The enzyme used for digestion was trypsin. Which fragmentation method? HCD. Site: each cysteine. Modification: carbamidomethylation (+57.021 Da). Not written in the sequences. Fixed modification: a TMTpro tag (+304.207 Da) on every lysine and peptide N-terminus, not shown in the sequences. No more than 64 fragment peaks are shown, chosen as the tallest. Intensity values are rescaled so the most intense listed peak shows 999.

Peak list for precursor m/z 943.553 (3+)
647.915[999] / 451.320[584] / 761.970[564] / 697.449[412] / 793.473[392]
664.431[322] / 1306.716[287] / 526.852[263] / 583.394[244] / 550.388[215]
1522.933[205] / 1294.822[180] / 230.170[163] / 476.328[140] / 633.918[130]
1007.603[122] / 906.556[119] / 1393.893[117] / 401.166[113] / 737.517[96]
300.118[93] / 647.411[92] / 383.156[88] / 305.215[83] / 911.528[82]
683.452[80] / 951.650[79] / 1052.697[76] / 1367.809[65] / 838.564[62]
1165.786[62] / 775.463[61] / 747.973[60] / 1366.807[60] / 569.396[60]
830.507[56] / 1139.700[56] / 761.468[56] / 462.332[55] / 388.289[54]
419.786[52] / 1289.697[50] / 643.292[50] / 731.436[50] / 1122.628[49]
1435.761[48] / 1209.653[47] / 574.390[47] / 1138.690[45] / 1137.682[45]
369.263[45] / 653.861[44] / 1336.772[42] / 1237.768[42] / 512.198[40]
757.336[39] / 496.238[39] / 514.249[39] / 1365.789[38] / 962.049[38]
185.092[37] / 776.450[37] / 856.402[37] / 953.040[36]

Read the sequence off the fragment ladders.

For precursor m/z 943.553 and charge 3+: neutral mass 2827.637 Da.

Starting from water plus a proton (19.018), the y series reads from the C-terminus:
y1 451.320: +432.302 = K(+304.21)
y2 550.388: +99.068 = V
y3 664.431: +114.043 = N
y4 793.473: +129.042 = E
y5 906.556: +113.083 = L/I
y6 1007.603: +101.047 = T
y7 1122.628: +115.025 = D
y9 1306.716: +184.088 = possibly P + S
y10 1435.761: +129.045 = E
Last y -> MH+ (whole peptide): 1392.88 = residues not identified by this step

Beginning at a proton (1.007), read the b ions from the N-terminus:
b1 737.517: +736.510 = K(+304.21) with the terminal +304.21
b2 838.564: +101.047 = T
b3 951.650: +113.086 = L/I
b4 1052.697: +101.047 = T
b5 1165.786: +113.089 = L/I
b6 1294.822: +129.036 = E
b7 1393.893: +99.071 = V
b8 1522.933: +129.040 = E

Sequence with mass gaps: KTLTLEVE<184.088>DTLENVK. Each L may be isoleucine.

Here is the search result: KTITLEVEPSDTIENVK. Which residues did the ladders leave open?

PS weighs 184.085, for the gap of 184.088.
Calculated mass 2827.636 Da; observed 2827.637 Da.

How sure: near certain
Peak annotations: 185.092 -> PS internal, 300.118 -> PSD internal, 305.215 -> whole tag, 369.263 -> b1²⁺, 401.166 -> PSDT internal, 419.786 -> b2²⁺, 451.320 -> y1, 476.328 -> b3²⁺, 514.249 -> PSDTI internal, 526.852 -> b4²⁺, 550.388 -> y2, 574.390 -> b5-H2O²⁺, 583.394 -> b5²⁺, 643.292 -> PSDTIE internal, 647.411 -> y3-NH3, 647.915 -> b6²⁺, 653.861 -> y9²⁺, 664.431 -> y3, 697.449 -> b7²⁺, 737.517 -> b1, 761.970 -> b8²⁺, 775.463 -> y4-H2O, 776.450 -> y4-NH3, 793.473 -> y4, 838.564 -> b2, 906.556 -> y5, 911.528 -> b11²⁺, 951.650 -> b3, 953.040 -> b12-H2O²⁺, 962.049 -> b12²⁺, 1007.603 -> y6, 1052.697 -> b4, 1122.628 -> y7, 1165.786 -> b5, 1289.697 -> y9-NH3, 1294.822 -> b6, 1306.716 -> y9, 1393.893 -> b7, 1435.761 -> y10, 1522.933 -> b8